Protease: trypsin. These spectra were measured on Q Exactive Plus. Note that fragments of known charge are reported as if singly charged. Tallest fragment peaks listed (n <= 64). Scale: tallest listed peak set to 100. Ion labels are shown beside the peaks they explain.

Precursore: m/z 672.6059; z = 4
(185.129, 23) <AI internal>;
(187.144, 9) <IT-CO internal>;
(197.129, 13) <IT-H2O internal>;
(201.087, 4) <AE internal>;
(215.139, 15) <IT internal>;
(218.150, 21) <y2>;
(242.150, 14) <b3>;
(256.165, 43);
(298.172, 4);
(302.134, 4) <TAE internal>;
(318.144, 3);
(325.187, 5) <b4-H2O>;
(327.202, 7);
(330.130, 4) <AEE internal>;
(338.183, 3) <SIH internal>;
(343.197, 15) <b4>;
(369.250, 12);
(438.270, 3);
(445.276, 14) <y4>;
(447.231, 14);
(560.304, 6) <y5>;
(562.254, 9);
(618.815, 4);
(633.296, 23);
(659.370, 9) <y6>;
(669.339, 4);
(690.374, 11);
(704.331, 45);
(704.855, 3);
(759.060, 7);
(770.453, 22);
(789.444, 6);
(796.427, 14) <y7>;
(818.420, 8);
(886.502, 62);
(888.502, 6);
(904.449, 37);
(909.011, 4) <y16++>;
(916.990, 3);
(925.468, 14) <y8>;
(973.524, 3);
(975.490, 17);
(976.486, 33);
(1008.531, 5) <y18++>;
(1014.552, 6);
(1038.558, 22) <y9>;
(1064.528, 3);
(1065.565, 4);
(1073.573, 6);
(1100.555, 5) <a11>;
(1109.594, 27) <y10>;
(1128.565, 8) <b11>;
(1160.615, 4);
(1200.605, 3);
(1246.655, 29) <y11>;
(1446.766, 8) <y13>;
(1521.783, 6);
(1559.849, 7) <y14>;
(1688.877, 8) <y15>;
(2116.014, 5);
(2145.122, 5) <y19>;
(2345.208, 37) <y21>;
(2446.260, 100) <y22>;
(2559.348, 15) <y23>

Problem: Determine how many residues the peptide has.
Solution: Number of residues: 25.

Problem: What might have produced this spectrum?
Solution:
- GAITAEEAQKEISIHAIEHVDNIAK (99%)

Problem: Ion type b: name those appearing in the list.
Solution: b3, b4 and b11.

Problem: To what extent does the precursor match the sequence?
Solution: Theory gives m/z 672.6054; the error is then +0.7 ppm.